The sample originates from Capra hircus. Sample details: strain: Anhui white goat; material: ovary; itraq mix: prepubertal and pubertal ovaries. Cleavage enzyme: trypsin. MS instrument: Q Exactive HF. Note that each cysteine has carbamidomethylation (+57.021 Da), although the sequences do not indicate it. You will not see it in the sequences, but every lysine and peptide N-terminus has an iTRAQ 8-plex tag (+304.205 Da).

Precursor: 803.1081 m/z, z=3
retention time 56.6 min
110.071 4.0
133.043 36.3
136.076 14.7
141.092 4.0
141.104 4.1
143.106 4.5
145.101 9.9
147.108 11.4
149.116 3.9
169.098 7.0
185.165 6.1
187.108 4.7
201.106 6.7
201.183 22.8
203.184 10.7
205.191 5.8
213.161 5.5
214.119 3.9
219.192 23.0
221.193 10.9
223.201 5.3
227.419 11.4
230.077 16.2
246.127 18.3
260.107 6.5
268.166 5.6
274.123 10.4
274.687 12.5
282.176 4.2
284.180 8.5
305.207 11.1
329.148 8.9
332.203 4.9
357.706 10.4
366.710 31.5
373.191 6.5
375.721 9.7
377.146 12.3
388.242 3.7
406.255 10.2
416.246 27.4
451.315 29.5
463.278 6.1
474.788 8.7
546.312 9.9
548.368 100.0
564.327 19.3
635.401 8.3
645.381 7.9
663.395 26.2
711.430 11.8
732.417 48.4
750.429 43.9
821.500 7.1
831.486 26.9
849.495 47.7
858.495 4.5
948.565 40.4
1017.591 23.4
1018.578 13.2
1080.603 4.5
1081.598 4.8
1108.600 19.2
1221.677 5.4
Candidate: TGTVSVVCLVNDFYPK
Confidence: high
Modifications: only the fixed ones | Monoisotopic mass: 2406.3078 Da | Error: -2.2 ppm | Cleavages seen: 13 of 15 | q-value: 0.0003 | Organism: Capra hircus | Measured neutral mass: 2406.302 Da | Residues whose order the peaks leave open: V10-D12
Explained peaks:
- 451.315: y1
- 548.368: y2
- 274.687: y2(2+)
- 711.430: y3
- 858.495: y4
- 406.255: b1
- 463.278: b2
- 564.327: b3
- 663.395: b4
- 750.429: b5
- 849.495: b6
- 948.565: b7
- 1108.600: b8
- 1221.677: b9
- 546.312: b3-H2O
- 645.381: b4-H2O
- 732.417: b5-H2O
- 831.486: b6-H2O
- 635.401: a4
- 821.500: a6
- 1080.603: a8
- 169.098: internal VS-H2O
- 187.108: internal VS
- 214.119: internal VN
- 230.077: internal ND
- 246.127: internal CL-CO
- 260.107: internal VC
- 274.123: internal CL
- 373.191: internal VCL
- 377.146: internal NDF
- 133.043: immonium C(cam)
- 136.076: immonium Y
- 1081.598: a8 M+1